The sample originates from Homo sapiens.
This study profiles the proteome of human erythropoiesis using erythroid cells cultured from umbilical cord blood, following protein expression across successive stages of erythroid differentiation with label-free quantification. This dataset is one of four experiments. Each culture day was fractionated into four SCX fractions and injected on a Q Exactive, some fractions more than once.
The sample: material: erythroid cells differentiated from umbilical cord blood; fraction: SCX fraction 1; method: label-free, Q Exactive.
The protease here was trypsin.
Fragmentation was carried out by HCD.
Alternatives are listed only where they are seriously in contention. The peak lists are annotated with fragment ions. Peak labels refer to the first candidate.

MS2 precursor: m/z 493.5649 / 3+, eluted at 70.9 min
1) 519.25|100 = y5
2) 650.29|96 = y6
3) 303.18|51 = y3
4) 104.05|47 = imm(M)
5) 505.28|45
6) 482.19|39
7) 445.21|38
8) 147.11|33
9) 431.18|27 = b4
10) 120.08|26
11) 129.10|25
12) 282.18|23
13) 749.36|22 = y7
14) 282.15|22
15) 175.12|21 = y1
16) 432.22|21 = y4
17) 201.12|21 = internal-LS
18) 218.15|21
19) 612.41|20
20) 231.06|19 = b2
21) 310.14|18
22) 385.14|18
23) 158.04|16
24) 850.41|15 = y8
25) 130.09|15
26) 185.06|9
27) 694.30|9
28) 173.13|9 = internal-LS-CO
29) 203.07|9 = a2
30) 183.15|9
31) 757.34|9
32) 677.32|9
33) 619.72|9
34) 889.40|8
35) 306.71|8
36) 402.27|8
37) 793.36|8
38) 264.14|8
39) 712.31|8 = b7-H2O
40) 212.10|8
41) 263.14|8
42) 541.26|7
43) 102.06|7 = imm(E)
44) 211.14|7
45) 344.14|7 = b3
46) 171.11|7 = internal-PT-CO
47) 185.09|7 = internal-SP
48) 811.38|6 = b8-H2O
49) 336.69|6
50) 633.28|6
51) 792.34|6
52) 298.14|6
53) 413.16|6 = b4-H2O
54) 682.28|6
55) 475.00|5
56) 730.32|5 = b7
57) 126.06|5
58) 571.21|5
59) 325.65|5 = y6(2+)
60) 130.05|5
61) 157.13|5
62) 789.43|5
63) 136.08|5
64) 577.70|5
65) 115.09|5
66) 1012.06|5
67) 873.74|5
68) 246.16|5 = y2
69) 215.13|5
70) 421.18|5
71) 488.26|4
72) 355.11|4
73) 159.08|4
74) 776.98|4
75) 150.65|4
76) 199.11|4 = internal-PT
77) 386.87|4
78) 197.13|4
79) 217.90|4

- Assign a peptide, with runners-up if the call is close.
  1) N(+0.98)DLSPTTVMSEGAR - 0.99